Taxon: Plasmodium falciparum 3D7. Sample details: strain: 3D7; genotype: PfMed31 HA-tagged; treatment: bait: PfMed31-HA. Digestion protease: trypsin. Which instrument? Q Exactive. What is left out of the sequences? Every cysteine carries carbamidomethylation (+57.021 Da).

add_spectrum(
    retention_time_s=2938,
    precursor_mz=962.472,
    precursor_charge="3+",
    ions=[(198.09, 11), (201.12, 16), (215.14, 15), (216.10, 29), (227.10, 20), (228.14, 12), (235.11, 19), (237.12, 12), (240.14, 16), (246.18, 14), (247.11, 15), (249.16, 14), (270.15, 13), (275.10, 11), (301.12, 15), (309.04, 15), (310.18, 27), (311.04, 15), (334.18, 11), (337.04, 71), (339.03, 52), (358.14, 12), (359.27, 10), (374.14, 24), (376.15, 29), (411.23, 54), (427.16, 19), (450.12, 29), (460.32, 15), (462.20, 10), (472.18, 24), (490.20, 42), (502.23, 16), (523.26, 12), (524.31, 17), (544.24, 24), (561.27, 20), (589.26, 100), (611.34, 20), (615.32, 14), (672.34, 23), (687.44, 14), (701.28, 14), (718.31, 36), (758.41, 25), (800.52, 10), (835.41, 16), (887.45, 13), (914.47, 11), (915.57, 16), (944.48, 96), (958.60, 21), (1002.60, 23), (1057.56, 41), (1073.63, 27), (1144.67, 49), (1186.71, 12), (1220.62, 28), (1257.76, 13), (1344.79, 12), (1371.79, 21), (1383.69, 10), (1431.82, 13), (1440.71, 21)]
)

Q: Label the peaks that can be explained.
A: 198.09 int. TN-H2O, 201.12 int. SI, 215.14 int. IT, 216.10 int. TN, 227.10 int. PE, 235.11 int. FS, 247.11 a2, 275.10 b2, 310.18 y2, 334.18 int. IGY, 358.14 b3-H2O, 374.14 int. PEM(ox), 376.15 b3, 411.23 y3, 462.20 a4, 472.18 b4-H2O, 490.20 b4, 502.23 int. KPEM(ox), 524.31 y4, 544.24 int. PEM(ox)IG, 561.27 a5, 589.26 b5, 611.34 y5, 701.28 b6-NH3, 718.31 b6, 758.41 y6, 887.45 y7, 944.48 y8, 1057.56 y9, 1220.62 y10, 1383.69 y11, 1440.71 y12

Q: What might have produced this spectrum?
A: (pyro)-QYTNVEIKPEM(ox)IGYYLGEFSITYK (0.99)

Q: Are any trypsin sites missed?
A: Zero missed sites.

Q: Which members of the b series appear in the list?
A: b2, b3, b4, b5 and b6.

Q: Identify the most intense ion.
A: The signal at m/z 589.26 corresponds to b5, namely the first 5 residues (QYTNV), charge 1+.